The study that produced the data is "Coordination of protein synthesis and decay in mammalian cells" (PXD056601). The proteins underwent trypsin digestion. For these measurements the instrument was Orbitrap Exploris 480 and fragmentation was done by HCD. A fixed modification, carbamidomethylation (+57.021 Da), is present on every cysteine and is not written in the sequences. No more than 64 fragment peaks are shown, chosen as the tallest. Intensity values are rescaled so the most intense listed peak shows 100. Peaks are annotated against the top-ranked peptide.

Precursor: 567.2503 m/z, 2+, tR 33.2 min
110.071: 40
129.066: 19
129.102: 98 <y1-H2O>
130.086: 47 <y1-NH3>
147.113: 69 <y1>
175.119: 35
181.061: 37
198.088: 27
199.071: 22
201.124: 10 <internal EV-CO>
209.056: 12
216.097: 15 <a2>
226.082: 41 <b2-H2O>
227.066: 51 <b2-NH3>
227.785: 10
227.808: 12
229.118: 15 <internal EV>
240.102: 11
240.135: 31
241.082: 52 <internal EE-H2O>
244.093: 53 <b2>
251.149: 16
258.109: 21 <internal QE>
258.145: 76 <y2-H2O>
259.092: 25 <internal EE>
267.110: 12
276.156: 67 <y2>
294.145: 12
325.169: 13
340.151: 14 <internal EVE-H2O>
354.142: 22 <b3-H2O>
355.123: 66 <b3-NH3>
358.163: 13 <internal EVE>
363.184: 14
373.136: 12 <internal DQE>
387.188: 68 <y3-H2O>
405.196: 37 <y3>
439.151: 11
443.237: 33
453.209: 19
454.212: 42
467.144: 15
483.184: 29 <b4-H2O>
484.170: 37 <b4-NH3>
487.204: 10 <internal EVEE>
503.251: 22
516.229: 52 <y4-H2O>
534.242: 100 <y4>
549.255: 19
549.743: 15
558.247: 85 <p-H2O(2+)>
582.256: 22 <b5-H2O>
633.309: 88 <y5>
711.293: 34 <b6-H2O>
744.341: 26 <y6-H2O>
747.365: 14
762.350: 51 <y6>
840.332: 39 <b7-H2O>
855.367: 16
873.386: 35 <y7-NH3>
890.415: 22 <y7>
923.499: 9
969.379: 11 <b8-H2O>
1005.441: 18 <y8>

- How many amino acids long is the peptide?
  9 amino acid residues.

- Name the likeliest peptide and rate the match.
    QDQEVEEEK | 0.99

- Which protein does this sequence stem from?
  Tubulin-specific chaperone C (Tbcc, Q8VCN9), residues 47 to 55.

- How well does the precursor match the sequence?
  The deviation from the calculated m/z of 567.2515 is -2.1 ppm.

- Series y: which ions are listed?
  y1, y2, y3, y4, y5, y6, y7 and y8.